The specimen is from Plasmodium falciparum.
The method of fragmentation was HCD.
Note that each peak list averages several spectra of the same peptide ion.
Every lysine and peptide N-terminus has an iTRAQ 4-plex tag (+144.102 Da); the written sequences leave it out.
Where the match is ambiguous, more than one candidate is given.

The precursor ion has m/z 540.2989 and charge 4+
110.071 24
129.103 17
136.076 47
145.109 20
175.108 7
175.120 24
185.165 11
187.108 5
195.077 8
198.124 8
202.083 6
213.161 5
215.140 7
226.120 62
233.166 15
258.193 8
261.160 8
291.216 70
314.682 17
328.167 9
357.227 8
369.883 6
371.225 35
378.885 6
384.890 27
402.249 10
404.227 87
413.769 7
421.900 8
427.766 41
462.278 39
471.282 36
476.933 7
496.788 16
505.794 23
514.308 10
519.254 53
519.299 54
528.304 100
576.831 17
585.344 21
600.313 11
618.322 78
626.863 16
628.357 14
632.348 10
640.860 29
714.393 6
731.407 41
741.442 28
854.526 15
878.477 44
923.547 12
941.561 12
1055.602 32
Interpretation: RPTELLSNPQFIVDGATR
Reliability: firm
Runners-up: none
PTMs: only the fixed ones
Backbone bonds with an ion: 12 of 17
Annotation:
110.071 24 unassigned
129.103 17 unassigned
136.076 47 unassigned
145.109 20 tag ion
175.108 7 unassigned
175.120 24 y1
185.165 11 int IV-CO
187.108 5 unassigned
195.077 8 unassigned
198.124 8 int PQ-CO
202.083 6 int SN
213.161 5 int IV
215.140 7 unassigned
226.120 62 int PQ
233.166 15 int FI-CO
258.193 8 unassigned
261.160 8 int FI
291.216 70 unassigned
314.682 17 b4++
328.167 9 unassigned
357.227 8 unassigned
369.883 6 unassigned
371.225 35 b5++
378.885 6 unassigned
384.890 27 unassigned
402.249 10 unassigned
404.227 87 y4
413.769 7 unassigned
421.900 8 unassigned
427.766 41 b6++
462.278 39 b7-H2O++
471.282 36 b7++
476.933 7 unassigned
496.788 16 unassigned
505.794 23 unassigned
514.308 10 unassigned
519.254 53 y5
519.299 54 b8-H2O++
528.304 100 b8++
576.831 17 b9++
585.344 21 int PQFIV
600.313 11 y6-H2O
618.322 78 y6
626.863 16 unassigned
628.357 14 b4
632.348 10 b10-NH3++
640.860 29 b10++
714.393 6 b11++
731.407 41 y7
741.442 28 b5
854.526 15 b6
878.477 44 y8
923.547 12 b7-H2O
941.561 12 b7
1055.602 32 b8